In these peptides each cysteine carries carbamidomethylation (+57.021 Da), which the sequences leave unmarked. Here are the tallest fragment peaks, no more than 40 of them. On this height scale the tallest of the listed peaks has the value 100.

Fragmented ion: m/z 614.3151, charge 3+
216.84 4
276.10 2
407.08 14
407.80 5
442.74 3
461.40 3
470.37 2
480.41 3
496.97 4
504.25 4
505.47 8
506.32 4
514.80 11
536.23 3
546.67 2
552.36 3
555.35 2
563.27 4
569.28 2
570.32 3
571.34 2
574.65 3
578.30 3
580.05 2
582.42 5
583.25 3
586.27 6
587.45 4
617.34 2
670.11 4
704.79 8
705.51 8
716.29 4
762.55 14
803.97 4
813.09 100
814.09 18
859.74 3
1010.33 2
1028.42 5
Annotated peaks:
276.10 y2
407.08 y7²⁺
442.74 y8²⁺
505.47 b10-H2O²⁺
514.80 b10²⁺
563.27 b11²⁺
617.34 y5
704.79 y13²⁺
716.29 y6
762.55 y14²⁺
813.09 y15²⁺
1010.33 b10-H2O
1028.42 b10
Sequences that fit:
1. SETDARPAEAPVLVEEK, probability 0.99
Modifications: none
Molecular formula: C78H129N21O30
Mass error: +1.1 ppm
Intensity explained: 62%
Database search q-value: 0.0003
Species: Trypanosoma cruzi

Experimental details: The specimen is from Trypanosoma cruzi Dm28c. Recorded for this sample: strain: Dm28c; treatment: pull-down bait TcSub2. Cleavage enzyme: trypsin. The mass spectrometer used for acquisition was LTQ Orbitrap XL ETD. Fragments were measured at unit resolution, so match them within 0.5 m/z.